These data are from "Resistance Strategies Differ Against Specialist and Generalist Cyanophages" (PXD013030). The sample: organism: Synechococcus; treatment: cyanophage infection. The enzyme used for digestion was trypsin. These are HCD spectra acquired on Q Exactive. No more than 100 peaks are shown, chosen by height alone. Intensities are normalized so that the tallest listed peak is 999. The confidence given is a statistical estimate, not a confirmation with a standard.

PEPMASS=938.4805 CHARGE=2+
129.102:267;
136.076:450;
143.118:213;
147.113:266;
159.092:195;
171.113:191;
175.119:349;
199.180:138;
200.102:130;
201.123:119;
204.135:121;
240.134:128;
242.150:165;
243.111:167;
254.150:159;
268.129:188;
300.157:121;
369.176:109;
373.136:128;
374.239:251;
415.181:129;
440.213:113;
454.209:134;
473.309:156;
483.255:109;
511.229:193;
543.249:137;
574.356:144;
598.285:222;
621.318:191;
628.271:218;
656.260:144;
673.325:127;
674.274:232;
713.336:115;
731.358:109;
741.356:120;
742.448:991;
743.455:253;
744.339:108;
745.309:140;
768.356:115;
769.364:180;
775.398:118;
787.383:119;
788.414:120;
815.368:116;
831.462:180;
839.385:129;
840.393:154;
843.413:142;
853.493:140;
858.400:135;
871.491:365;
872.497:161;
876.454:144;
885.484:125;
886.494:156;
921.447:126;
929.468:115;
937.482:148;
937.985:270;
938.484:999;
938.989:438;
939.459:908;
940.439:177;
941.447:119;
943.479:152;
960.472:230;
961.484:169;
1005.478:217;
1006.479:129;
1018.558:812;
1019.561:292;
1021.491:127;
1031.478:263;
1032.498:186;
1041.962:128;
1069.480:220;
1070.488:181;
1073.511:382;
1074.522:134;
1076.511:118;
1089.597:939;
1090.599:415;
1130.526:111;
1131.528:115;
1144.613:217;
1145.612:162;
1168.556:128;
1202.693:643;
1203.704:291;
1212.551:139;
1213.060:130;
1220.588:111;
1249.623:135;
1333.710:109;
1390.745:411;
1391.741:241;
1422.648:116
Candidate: LGT[Formyl]DAGMLAFEPATVNIK
Est. probability: 80%
Also possible: n/a
Neutral mass: 1874.946 Da
Interpreted peaks: 129.102 -> y1-H2O; 143.118 -> a2; 147.113 -> y1; 171.113 -> b2; 300.157 -> b3; 373.136 -> GT[Formyl]DA internal; 374.239 -> y3; 415.181 -> b4; 473.309 -> y4; 483.255 -> PATVN internal; 543.249 -> b6; 574.356 -> y5; 674.274 -> b7; 742.448 -> y7; 743.455 -> y7 iso1; 769.364 -> b8-H2O; 840.393 -> b9-H2O; 853.493 -> y8-H2O; 858.400 -> b9; 871.491 -> y8; 872.497 -> y8 iso1; 929.468 -> p-H2O^2; 938.484 -> p^2; 938.989 -> p^2 iso1; 1005.478 -> b10; 1006.479 -> b10 iso1; 1018.558 -> y9; 1019.561 -> y9 iso1; 1089.597 -> y10; 1090.599 -> y10 iso1; 1202.693 -> y11; 1203.704 -> y11 iso1; 1333.710 -> y12; 1390.745 -> y13; 1391.741 -> y13 iso1